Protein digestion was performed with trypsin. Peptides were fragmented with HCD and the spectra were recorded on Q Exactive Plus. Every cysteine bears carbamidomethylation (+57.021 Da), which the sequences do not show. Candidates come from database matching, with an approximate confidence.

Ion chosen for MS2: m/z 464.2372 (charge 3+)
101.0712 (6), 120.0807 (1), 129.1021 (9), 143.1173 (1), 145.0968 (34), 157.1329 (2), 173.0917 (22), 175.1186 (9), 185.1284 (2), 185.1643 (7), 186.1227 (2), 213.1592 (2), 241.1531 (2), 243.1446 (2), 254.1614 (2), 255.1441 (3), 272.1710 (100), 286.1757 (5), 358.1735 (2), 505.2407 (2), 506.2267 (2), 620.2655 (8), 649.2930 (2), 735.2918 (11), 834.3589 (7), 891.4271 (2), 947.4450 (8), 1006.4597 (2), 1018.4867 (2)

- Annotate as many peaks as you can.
  y1 +R 175.1186
y2 +P 272.1710
y5 +FDD 649.2930
y8 +GGK 891.4271
y9 +D 1006.4597
b2 +TA 173.0917
b3 +L 286.1757
y2-H2O 254.1614
y2-NH3 255.1441
a2 145.0968
internal AL-CO 157.1329
internal AL 185.1284
internal LV-CO 185.1643
internal GK 186.1227
internal LV 213.1592
internal GGK 243.1446
internal DGGK 358.1735
internal KFDD 506.2267
immonium F 120.0807

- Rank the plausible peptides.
  TALVDGGKFDDPR
Certainty: 99%
Other contenders: none close

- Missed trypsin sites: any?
  The chain stayed uncut after K8, which makes 1.

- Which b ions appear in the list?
  b2 and b3.

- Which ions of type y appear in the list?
  y1, y2, y5, y8 and y9.

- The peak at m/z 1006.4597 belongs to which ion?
  The signal at m/z 1006.4597 corresponds to y9, namely the last 9 residues (DGGKFDDPR), charge 1+.